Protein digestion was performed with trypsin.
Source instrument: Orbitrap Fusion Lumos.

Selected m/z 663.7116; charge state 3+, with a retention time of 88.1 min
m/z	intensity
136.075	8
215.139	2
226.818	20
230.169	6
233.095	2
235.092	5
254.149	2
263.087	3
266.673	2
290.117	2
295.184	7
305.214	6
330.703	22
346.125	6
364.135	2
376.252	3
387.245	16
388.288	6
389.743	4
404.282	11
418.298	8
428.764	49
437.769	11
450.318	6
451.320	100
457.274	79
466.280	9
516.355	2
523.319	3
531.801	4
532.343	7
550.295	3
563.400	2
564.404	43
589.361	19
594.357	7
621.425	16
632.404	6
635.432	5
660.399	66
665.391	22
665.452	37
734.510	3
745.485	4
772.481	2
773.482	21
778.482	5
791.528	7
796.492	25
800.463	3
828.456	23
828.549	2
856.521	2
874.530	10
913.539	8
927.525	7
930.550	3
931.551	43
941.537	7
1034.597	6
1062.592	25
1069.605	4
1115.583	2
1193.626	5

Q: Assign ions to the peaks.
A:
* 215.139 = internal LT
* 233.095 = internal MT
* 235.092 = internal MM-CO
* 263.087 = internal MM
* 290.117 = internal TGM
* 305.214 = intact tag
* 346.125 = internal MMT-H2O
* 364.135 = internal MMT
* 389.743 = y4-H2O(2+)
* 404.282 = b1
* 451.320 = y1
* 532.343 = b2
* 564.404 = y2
* 589.361 = b3
* 632.404 = a4
* 660.399 = b4
* 665.452 = y3
* 745.485 = a5
* 773.482 = b5
* 778.482 = y4-H2O
* 796.492 = y4
* 856.521 = b6-H2O
* 874.530 = b6
* 913.539 = b7-H2O
* 927.525 = y5
* 931.551 = b7
* 1034.597 = a8
* 1062.592 = b8
* 1115.583 = y7
* 1193.626 = b9

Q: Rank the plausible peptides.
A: [+304.2071]-VQGALTGMMMTLK[+304.2071]
Posterior probability: 99%